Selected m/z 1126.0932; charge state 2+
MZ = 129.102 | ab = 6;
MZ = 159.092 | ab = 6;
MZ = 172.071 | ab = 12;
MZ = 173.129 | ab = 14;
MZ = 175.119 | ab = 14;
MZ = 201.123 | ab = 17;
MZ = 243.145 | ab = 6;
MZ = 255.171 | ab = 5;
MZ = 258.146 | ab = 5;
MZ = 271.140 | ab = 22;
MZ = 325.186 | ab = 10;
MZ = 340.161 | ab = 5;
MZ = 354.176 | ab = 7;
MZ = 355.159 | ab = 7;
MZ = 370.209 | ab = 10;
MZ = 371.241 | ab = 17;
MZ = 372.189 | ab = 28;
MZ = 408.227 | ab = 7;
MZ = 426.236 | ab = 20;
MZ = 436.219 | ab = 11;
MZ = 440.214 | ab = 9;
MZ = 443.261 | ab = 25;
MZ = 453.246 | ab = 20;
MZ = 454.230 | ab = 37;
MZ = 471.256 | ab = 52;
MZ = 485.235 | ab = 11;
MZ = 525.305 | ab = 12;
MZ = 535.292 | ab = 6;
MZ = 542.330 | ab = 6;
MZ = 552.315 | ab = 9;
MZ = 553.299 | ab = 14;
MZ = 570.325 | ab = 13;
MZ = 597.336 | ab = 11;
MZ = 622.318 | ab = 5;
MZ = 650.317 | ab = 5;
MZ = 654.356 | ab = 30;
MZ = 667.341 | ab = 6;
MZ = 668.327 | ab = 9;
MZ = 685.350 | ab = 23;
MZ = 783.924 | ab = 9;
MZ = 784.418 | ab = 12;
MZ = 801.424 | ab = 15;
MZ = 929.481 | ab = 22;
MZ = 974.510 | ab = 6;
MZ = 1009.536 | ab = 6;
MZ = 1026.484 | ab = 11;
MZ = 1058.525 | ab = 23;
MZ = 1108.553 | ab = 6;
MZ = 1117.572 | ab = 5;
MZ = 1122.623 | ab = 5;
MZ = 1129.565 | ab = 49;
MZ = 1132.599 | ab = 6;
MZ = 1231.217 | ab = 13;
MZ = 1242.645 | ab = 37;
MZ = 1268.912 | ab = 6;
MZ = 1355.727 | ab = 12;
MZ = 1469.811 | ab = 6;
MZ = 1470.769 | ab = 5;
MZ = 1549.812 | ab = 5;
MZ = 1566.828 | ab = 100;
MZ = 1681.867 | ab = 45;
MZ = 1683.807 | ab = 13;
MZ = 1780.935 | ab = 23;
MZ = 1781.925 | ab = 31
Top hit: SIGNVVDPNLLAEQFGPEPVR, probability 99%
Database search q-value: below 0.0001
Protein's organism: Akkermansia muciniphila
Observed mass: 2250.172 Da
Peak assignments: 175.12 y1 | 371.24 y3 | 597.34 y5 | 654.36 y6 | 801.42 y7 | 929.48 y8 | 1058.53 y9 | 1129.57 y10 | 1242.65 y11 | 1355.73 y12 | 1566.83 y14 | 783.92 y14++ | 1681.87 y15 | 1780.94 y16 | 201.12 b2 | 258.15 b3 | 372.19 b4 | 471.26 b5 | 570.33 b6 | 685.35 b7 | 1009.54 b10 | 1122.62 b11 | 1549.81 y14-NH3 | 354.18 b4-H2O | 355.16 b4-NH3 | 453.25 b5-H2O | 454.23 b5-NH3 | 552.32 b6-H2O | 553.30 b6-NH3 | 667.34 b7-H2O | 668.33 b7-NH3 | 173.13 a2 | 443.26 a5 | 542.33 a6 | 1117.57 prec-NH3++ | 172.07 internal-GN | 271.14 internal-GNV | 325.19 internal-PNL | 370.21 internal-GNVV | 440.21 internal-DPNL | 1781.93 y16 iso1

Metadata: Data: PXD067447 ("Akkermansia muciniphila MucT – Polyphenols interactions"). Sample source (organism): Akkermansia muciniphila ATCC BAA-835. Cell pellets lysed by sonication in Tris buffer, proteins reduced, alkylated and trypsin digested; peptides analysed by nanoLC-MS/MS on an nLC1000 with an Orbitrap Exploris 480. Recorded for this sample: strain: MucT (ATCC BAA-835); material: cells; medium: basal medium; treatment: vehicle control; time: 12 h. Protease used: trypsin. Fragmentation: HCD; instrument: Orbitrap Exploris 480.